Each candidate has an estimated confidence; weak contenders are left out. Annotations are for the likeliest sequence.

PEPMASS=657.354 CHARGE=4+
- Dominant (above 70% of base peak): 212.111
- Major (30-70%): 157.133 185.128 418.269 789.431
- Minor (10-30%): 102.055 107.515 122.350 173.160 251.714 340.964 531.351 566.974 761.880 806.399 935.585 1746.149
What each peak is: y4 418.269, y5 531.351, y7 789.431, b15++ 806.399, b14-H2O++ 761.880, Imm-E 102.055
Peptide candidates:
1) MGIPDRFIEHGSVTALLEEIGLTK | 60%
Measured neutral mass: 2625.387 Da

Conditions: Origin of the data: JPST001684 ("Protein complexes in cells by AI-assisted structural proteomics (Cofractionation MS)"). The sample was obtained from Bacillus subtilis subsp. subtilis str. 168. Sample details: strain: 168. Digest: trypsin. The measurements were made on Q Exactive.